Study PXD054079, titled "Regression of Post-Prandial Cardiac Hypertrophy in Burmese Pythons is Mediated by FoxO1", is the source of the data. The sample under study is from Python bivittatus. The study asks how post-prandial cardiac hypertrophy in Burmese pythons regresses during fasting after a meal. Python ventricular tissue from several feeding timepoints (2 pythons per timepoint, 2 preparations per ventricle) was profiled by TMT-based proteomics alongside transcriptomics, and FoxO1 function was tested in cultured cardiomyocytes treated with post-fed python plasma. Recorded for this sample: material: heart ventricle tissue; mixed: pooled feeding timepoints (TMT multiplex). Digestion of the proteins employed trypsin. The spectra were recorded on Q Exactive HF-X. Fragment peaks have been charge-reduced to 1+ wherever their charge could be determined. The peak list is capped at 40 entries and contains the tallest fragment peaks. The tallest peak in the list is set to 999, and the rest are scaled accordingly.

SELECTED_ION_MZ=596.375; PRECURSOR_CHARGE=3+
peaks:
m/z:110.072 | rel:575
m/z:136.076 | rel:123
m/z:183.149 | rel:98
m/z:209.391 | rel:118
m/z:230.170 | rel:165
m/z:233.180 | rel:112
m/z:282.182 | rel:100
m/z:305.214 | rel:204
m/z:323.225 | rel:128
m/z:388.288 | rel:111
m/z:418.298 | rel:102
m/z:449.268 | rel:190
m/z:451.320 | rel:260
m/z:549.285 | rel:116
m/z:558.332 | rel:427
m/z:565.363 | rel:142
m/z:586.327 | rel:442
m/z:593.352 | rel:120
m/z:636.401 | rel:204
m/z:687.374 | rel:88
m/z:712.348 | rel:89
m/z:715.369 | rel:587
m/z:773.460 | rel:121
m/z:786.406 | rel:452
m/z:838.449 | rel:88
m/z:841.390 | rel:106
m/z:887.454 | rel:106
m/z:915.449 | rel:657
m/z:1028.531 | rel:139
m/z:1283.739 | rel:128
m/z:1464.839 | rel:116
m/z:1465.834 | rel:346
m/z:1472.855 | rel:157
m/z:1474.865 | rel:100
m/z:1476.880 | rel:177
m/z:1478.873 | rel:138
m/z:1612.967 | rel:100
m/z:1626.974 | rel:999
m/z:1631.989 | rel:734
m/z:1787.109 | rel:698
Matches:
  (+304.21)-LK(+304.21)VEEEK(+304.21) (confidence 80%)
  (+304.21)-IK(+304.21)EVEEK(+304.21) (confidence 10%)
Ions assigned for the leading candidate: 305.214 whole tag | 418.298 b1+ | 451.320 y1+ | 838.449 y4+ | 1787.109 parent+